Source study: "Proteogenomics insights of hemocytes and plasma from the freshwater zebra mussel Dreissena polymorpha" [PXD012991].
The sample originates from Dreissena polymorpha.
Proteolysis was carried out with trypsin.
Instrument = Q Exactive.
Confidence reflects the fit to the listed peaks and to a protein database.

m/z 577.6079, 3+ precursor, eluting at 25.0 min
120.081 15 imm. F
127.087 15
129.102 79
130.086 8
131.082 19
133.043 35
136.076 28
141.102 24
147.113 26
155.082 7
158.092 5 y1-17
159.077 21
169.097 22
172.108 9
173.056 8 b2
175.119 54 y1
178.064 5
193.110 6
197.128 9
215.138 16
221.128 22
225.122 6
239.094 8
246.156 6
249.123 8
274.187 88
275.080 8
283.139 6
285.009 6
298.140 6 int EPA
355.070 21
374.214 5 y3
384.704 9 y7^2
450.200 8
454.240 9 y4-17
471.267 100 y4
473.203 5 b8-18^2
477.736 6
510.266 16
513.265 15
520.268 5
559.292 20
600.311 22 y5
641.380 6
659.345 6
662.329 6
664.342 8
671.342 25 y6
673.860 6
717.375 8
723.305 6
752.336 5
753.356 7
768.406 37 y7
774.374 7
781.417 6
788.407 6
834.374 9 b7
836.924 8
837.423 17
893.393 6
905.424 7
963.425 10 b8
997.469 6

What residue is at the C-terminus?
R = arginine.

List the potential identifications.
GDDDRFKEPAEPAQR (0.99)

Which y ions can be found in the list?
y1, y3, y4, y5, y6 and y7.